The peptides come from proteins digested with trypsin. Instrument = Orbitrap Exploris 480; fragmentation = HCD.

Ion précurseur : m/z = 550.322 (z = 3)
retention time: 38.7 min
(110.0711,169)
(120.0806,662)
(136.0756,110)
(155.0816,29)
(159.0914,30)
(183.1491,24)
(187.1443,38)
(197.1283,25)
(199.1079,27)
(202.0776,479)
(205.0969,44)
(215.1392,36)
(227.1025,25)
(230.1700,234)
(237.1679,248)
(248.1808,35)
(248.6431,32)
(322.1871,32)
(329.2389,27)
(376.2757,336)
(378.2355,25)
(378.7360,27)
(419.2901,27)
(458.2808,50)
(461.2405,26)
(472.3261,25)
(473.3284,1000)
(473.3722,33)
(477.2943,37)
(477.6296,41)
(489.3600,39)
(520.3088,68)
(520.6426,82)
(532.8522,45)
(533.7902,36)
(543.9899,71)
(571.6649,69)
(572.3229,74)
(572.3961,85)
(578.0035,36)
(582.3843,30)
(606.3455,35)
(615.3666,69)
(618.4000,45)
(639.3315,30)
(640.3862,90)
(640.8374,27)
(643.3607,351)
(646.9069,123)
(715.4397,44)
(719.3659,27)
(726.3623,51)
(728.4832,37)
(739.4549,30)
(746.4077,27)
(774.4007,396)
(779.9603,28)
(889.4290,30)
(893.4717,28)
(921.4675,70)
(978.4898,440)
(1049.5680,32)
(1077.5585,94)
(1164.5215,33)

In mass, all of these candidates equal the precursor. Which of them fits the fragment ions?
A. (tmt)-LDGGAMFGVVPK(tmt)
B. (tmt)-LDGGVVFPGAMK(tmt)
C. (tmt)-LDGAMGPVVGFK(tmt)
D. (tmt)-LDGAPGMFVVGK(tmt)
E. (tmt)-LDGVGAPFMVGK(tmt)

(tmt)-LDGGAMFGVVPK(tmt), listed as A.

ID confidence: very high, 99%
Fragment matches:
376.2757 → y1
473.3284 → y2
237.1679 → y2(2+)
572.3961 → y3
728.4832 → y5
458.2808 → b2
572.3229 → b4
643.3607 → b5
774.4007 → b6
921.4675 → b7
978.4898 → b8
1077.5585 → b9
615.3666 → a5
746.4077 → a6
893.4717 → a7
1049.5680 → a9
197.1283 → internal-VP
205.0969 → internal-FG
120.0806 → immonium F
230.1700 → whole tag